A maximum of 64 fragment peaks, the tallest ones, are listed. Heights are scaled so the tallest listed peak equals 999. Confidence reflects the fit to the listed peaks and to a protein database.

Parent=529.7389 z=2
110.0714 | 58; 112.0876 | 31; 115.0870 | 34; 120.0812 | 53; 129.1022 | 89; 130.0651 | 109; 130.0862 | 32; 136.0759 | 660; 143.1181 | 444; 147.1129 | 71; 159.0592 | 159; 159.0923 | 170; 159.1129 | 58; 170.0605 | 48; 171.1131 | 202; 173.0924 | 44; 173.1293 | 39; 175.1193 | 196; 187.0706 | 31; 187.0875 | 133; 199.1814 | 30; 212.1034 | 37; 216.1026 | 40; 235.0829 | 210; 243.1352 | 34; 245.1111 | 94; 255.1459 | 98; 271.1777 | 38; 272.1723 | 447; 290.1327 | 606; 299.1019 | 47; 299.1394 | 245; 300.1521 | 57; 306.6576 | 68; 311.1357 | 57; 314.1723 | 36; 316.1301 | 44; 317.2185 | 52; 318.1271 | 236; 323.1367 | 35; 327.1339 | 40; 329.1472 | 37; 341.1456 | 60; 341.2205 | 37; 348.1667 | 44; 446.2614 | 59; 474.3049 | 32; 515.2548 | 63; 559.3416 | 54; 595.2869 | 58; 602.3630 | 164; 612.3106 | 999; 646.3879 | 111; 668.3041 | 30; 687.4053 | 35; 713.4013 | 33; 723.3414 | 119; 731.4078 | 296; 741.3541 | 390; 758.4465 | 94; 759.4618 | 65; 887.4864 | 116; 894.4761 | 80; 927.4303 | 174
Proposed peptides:
1. MWEPNEPR 0.99
Error: -1.8 ppm
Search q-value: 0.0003
Measured neutral mass: 1057.463 Da
Residues the ladder does not order: N5-E6
Labelled peaks:
110.0714 | 58 "?"; 112.0876 | 31 "imm. R-NH3"; 115.0870 | 34 "?"; 120.0812 | 53 "?"; 129.1022 | 89 "?"; 130.0651 | 109 "?"; 130.0862 | 32 "?"; 136.0759 | 660 "?"; 143.1181 | 444 "?"; 147.1129 | 71 "?"; 159.0592 | 159 "?"; 159.0923 | 170 "imm. W"; 159.1129 | 58 "?"; 170.0605 | 48 "?"; 171.1131 | 202 "?"; 173.0924 | 44 "?"; 173.1293 | 39 "?"; 175.1193 | 196 "y1"; 187.0706 | 31 "?"; 187.0875 | 133 "?"; 199.1814 | 30 "?"; 212.1034 | 37 "internal PN"; 216.1026 | 40 "?"; 235.0829 | 210 "?"; 243.1352 | 34 "?"; 245.1111 | 94 "?"; 255.1459 | 98 "y2-NH3"; 271.1777 | 38 "?"; 272.1723 | 447 "y2"; 290.1327 | 606 "a2"; 299.1019 | 47 "?"; 299.1394 | 245 "?"; 300.1521 | 57 "?"; 306.6576 | 68 "y5^2"; 311.1357 | 57 "?"; 314.1723 | 36 "?"; 316.1301 | 44 "internal WE"; 317.2185 | 52 "?"; 318.1271 | 236 "b2"; 323.1367 | 35 "internal EPN-H2O"; 327.1339 | 40 "?"; 329.1472 | 37 "?"; 341.1456 | 60 "internal EPN"; 341.2205 | 37 "?"; 348.1667 | 44 "?"; 446.2614 | 59 "?"; 474.3049 | 32 "?"; 515.2548 | 63 "y4"; 559.3416 | 54 "?"; 595.2869 | 58 "y5-NH3"; 602.3630 | 164 "?"; 612.3106 | 999 "y5"; 646.3879 | 111 "?"; 668.3041 | 30 "?"; 687.4053 | 35 "?"; 713.4013 | 33 "?"; 723.3414 | 119 "y6-H2O"; 731.4078 | 296 "?"; 741.3541 | 390 "y6"; 758.4465 | 94 "?"; 759.4618 | 65 "?"; 887.4864 | 116 "?"; 894.4761 | 80 "?"; 927.4303 | 174 "y7"

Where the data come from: Derived from Triticum aestivum. Experimental condition: material: protoplasts; genotype: transient expression of TaSGT1-GFP; treatment: bait TaSGT1-GFP; time: 16 h after transfection; extract: immunoprecipitation eluate. Cleaved with trypsin. The fragments were produced by HCD.